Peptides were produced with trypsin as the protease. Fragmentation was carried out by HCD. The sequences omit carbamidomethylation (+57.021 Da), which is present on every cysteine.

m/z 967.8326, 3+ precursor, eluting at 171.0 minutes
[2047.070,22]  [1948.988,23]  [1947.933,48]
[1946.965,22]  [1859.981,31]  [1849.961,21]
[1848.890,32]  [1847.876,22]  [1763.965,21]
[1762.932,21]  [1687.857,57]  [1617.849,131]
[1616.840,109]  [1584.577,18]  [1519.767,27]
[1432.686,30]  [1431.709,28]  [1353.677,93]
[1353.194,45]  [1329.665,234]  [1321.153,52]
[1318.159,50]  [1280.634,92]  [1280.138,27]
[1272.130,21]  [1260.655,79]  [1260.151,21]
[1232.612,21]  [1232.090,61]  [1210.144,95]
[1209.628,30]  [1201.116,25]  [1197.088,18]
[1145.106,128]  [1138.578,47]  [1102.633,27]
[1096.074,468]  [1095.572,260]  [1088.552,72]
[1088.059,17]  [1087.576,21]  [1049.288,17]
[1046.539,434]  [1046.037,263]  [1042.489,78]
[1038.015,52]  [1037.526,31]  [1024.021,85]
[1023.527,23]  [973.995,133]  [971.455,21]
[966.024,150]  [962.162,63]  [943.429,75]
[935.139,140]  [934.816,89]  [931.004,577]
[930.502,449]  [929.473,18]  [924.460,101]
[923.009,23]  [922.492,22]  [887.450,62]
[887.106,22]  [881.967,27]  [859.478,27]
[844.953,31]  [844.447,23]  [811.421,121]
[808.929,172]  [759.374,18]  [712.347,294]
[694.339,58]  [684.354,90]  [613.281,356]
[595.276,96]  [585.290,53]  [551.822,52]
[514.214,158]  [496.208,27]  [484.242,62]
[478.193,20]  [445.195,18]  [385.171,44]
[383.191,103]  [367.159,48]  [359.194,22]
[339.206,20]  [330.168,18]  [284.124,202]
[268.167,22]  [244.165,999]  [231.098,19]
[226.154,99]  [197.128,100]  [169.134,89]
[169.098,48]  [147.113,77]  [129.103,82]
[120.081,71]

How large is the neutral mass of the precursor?
The neutral mass is 2900.476 Da, from (m/z − 1.00728) × 3.

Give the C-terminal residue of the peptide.
Lysine, K.

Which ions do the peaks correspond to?
120.081: immonium F; 129.103: y1-H2O; 147.113: y1; 169.098: PA internal; 169.134: a2; 197.128: b2; 226.154: y2-H2O; 231.098: TE internal; 244.165: y2; 268.167: b3; 284.124: PAD internal; 330.168: TEV internal; 359.194: y3; 383.191: b4; 385.171: PADT internal; 445.195: DTEV internal; 484.242: b5; 514.214: PADTE internal; 551.822: y9++; 585.290: a6; 595.276: b6-H2O; 613.281: b6; 684.354: a7; 694.339: b7-H2O; 712.347: b7; 811.421: b8; 881.967: y15++; 930.502: y16++; 931.004: y16++ 13C; 962.162: prec-NH3+++; 966.024: y17++; 971.455: b9; 1037.526: y18-NH3++; 1042.489: b10; 1046.037: y18++; 1046.539: y18++ 13C; 1095.572: y19++; 1096.074: y19++ 13C; 1102.633: y9; 1145.106: y20++; 1201.116: y21-NH3++; 1209.628: y21++; 1260.151: y22++; 1321.153: b24-NH3++; 1329.665: b24++; 1353.194: y24++; 1762.932: y15; 1859.981: y16

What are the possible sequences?
VPADTEVVCAPPTAYIDFARQKLDPK (prob. 99%)

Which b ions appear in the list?
b2, b3, b4, b5, b6, b7, b8, b9, b10 and b24.

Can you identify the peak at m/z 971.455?
The peak at m/z 971.455 is the ion b9, which here means the first 9 residues (VPADTEVVC), charge 1+.

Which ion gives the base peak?
The peak at m/z 244.165 belongs to y2, i.e. the last 2 residues (PK), charge 1+.

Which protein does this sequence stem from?
Triosephosphate isomerase (TPI1, P60174), residues 34 to 59.